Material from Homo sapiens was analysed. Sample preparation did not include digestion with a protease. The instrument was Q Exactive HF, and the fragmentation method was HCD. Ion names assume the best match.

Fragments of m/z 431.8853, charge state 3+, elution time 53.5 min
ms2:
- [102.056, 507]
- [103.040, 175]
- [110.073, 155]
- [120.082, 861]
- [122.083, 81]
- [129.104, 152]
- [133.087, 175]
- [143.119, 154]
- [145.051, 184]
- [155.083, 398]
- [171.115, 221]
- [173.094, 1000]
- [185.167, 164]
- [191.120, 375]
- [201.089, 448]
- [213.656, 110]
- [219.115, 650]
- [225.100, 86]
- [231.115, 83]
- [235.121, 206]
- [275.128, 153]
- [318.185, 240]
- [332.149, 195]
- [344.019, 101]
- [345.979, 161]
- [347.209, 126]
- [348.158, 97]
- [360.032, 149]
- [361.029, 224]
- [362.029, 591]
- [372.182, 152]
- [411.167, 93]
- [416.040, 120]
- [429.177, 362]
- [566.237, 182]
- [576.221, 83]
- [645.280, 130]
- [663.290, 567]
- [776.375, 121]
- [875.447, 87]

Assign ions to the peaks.
immonium E = 102.056 | immonium H = 110.073 | immonium F = 120.082 | internal-AV-CO = 143.119 | internal-AV = 171.115 | a2 = 173.094 | internal-FA-CO = 191.120 | b2 = 201.089 | internal-FA = 219.115 | internal-HS = 225.100 | internal-PH = 235.121 | internal-HH = 275.128 | internal-FAV = 318.185 | y6++ = 332.149 | b3 = 348.158 | internal-PHH = 372.182 | y4-H2O = 411.167 | y4 = 429.177 | y5 = 566.237 | y6-H2O = 645.280 | y6 = 663.290 | y7 = 776.375 | y8 = 875.447

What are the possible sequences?
AEFAVLPHHSEG 99%

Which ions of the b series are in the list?
b2 and b3.

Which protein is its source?
Extracellular matrix organizing protein FRAS1 (FRAS1, Q86XX4), residues 15 to 26.